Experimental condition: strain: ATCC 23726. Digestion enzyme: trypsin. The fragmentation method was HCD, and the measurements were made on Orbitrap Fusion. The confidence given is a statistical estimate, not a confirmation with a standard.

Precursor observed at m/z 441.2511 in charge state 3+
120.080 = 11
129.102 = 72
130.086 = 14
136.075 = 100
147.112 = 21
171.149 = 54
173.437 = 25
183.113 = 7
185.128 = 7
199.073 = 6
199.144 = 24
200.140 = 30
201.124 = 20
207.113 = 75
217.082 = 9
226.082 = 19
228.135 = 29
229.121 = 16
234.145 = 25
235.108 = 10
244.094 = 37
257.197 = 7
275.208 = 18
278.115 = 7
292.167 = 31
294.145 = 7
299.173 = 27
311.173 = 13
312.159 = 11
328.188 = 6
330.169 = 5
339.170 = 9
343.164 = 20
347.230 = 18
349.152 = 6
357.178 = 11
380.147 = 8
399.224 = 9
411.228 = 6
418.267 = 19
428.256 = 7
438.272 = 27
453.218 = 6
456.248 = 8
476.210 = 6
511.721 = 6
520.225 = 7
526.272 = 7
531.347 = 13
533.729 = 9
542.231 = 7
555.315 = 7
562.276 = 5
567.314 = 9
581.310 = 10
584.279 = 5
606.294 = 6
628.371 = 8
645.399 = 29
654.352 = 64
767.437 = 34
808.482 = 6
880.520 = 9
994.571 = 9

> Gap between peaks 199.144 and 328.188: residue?
The spacing comes out at 129.044. That corresponds to glutamate (E), residue mass 129.043.

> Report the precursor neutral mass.
Computed: 1320.731 Da. Method: (m/z − 1.00728) × 3.

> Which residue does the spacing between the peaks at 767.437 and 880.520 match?
The gap amounts to 113.083; the matching residue is leucine or isoleucine (L/I) at residue mass 113.084.

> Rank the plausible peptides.
VVENIISEYKK
Estimated confidence: high
Other candidates: none

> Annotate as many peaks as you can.
129.102 is y1-H2O, 130.086 is y1-NH3, 136.075 is immonium Y, 147.112 is y1, 171.149 is a2, 199.144 is b2, 257.197 is y2-H2O, 275.208 is y2, 312.159 is int. ISE-H2O, 328.188 is b3, 330.169 is int. ISE, 339.170 is int. ENI-H2O, 343.164 is int. VEN, 357.178 is int. ENI, 380.147 is int. SEY, 438.272 is y3, 456.248 is int. VENI, 555.315 is b5, 567.314 is y4, 654.352 is y5, 767.437 is y6, 880.520 is y7, 994.571 is y8
Probably co-isolated: AYNLALSK, 2+, precursor 440.25. Ions: 234.145 is y2, 235.108 is b2, 347.230 is y3, 349.152 is b3, 418.267 is y4, 645.399 is y6